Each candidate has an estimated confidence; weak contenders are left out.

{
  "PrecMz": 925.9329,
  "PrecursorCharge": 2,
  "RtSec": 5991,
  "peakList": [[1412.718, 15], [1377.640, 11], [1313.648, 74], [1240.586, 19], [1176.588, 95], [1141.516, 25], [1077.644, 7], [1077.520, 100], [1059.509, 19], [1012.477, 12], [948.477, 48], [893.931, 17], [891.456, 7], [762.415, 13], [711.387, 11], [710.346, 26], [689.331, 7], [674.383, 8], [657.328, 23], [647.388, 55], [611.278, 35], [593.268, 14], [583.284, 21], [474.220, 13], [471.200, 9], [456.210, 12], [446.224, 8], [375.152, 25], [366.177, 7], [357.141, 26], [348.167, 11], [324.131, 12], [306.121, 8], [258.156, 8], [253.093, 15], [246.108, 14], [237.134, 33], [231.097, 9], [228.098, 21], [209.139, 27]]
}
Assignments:
- 711.387: y5
- 1012.477: y8 +GED
- 1141.516: y9 +E
- 1240.586: y10 +V
- 1377.640: y11 +H
- 689.331: y11(2+)
- 246.108: b3 +SGT
- 375.152: b4 +E
- 474.220: b5 +V
- 611.278: b6 +H
- 710.346: b7 +V
- 258.156: y2-CH4SO
- 647.388: y5-CH4SO
- 762.415: y6-CH4SO
- 891.456: y7-CH4SO
- 948.477: y8-CH4SO
- 1077.520: y9-CH4SO
- 1176.588: y10-CH4SO
- 1313.648: y11-CH4SO
- 657.328: y11-CH4SO(2+)
- 1412.718: y12-CH4SO
- 228.098: b3-H2O
- 357.141: b4-H2O
- 456.210: b5-H2O
- 593.268: b6-H2O
- 446.224: a5
- 583.284: a6
- 893.931: precursor-CH4SO(2+)
- 348.167: int. EVH-H2O
- 366.177: int. EVH
Peptide matches:
- SGTEVHVEGEDYLIM[Oxidation]R (highly likely)
Elemental formula: C78H123N21O29S
Calculated monoisotopic mass: 1849.8516 Da
Precursor error: -0.2 ppm
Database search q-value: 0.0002
Species: Chlorobaculum tepidum
Precursor neutral mass: 1849.851 Da

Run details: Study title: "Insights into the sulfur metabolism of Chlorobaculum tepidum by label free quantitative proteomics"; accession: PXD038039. Organism: Chlorobaculum tepidum TLS. Digest: trypsin. The method of fragmentation was HCD.